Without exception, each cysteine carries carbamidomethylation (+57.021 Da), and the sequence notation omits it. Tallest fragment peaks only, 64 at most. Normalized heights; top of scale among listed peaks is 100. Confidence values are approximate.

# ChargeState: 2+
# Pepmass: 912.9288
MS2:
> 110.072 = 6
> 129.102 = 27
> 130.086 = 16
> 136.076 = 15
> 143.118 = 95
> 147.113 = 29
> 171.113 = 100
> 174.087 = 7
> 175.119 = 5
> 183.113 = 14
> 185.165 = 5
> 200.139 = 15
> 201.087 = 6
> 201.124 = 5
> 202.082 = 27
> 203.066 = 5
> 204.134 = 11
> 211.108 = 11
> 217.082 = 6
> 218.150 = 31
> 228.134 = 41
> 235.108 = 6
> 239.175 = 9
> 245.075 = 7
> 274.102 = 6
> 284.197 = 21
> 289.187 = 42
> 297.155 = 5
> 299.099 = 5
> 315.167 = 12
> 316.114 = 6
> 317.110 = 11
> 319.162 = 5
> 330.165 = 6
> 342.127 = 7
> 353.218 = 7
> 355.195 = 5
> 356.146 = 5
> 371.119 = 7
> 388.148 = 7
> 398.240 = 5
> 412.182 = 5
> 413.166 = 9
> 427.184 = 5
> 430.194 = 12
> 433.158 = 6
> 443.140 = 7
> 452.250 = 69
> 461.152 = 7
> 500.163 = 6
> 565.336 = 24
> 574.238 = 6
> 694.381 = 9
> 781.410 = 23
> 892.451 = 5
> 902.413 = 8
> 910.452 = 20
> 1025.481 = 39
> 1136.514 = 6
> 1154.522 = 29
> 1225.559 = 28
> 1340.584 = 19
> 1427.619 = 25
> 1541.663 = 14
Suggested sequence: AVLNSDAEDESEIYAAK, confident, 99%
Modifications: none; Formula: C77H121N19O32; Mass error: +0.3 ppm; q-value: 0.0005; Precursor neutral mass: 1823.843 Da
Ions assigned:
  129.102 y1-H2O
  130.086 y1-NH3
  136.076 Y immonium
  143.118 a2
  147.113 y1
  171.113 b2
  174.087 internal-NS-CO
  200.139 y2-H2O
  201.087 internal-AE
  201.124 y2-NH3
  202.082 internal-NS
  203.066 internal-SD
  217.082 internal-ES
  218.150 y2
  228.134 internal-LN
  235.108 internal-YA
  245.075 internal-ED
  274.102 internal-SDA
  284.197 b3
  289.187 y3
  297.155 internal-LNS-H2O
  299.099 internal-NSD-H2O
  315.167 internal-LNS
  316.114 internal-DAE
  317.110 internal-NSD
  330.165 internal-SEI
  388.148 internal-NSDA
  398.240 b4
  430.194 internal-LNSD
  452.250 y4
  461.152 internal-EDES
  565.336 y5
  694.381 y6
  781.410 y7
  910.452 y8
  1025.481 y9
  1136.514 y10-H2O
  1154.522 y10
  1225.559 y11
  1340.584 y12
  1427.619 y13
  1541.663 y14

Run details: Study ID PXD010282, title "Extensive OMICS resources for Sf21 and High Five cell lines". Species in the dataset: Spodoptera frugiperda and Trichoplusia ni. Experimental condition: strain: Sf21; material: cells; extract: tryptic peptides, high pH reversed-phase prefractionated; method: MaxQuant Andromeda peak list, HCD FTMS. The digest was prepared with trypsin. Processing: isotope clusters collapsed and converted to charge 1; other peaks left as measured.